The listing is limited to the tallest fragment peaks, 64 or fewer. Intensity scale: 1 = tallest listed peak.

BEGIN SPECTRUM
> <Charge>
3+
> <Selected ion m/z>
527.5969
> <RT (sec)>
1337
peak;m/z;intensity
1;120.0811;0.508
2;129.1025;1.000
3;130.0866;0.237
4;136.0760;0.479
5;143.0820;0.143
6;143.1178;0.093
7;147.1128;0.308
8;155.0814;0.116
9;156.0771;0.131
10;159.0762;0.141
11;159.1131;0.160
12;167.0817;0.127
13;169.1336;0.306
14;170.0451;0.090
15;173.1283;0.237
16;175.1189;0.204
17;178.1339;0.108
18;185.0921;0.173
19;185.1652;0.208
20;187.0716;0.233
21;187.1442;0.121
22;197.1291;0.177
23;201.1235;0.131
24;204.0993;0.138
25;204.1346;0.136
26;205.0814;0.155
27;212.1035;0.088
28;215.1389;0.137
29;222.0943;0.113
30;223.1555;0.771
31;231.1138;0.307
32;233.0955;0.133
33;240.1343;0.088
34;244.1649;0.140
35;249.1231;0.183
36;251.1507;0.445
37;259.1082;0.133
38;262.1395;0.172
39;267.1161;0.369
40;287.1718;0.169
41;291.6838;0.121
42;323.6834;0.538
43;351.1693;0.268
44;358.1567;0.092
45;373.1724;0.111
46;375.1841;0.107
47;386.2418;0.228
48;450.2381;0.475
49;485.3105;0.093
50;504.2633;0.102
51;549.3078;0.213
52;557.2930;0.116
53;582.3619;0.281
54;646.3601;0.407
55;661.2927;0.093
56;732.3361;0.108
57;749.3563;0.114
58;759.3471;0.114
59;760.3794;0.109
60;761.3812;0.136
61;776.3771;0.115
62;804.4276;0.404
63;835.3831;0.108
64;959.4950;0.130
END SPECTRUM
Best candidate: NPSHLEAADPVVM[+15.9949]GK
Estimated probability: 0.99
Theoretical neutral mass: 1579.7664 Da
Mass error: +1.5 ppm
Bond coverage: 9 of 14
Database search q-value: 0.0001
Protein match: 2-oxoglutarate dehydrogenase complex component E1 (Ogdh, Q60597)
Position in protein: 373-387
Species: Mus musculus
Observed mass: 1579.769 Da
Termini: one end was not made by the enzyme
Order not fixed by the main ion series: N1-P2, S3-A7
Assignments:
129.1025,y1-18
130.0866,y1-17
147.1128,y1
204.1346,y2
212.1035,b2
287.1718,y3-64
291.6838,y6-64(2+)
323.6834,y6(2+)
351.1693,y3
375.1841,b7(2+)
386.2418,y4-64
450.2381,y4
485.3105,y5-64
549.3078,y5
582.3619,y6-64
646.3601,y6
661.2927,b6-17
732.3361,b7-17
749.3563,b7
761.3812,y7

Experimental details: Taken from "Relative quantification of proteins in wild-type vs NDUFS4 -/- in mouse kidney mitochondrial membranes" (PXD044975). The specimen is from Mus musculus. Sample details: material: kidney mitochondrial membranes; genotype: Ndufs4 knockout (-/-); health: Leigh syndrome model; time: age 4-5 weeks. Enzymatic digestion was performed using trypsin. Tandem mass spectra were obtained on Q Exactive HF by means of HCD fragmentation.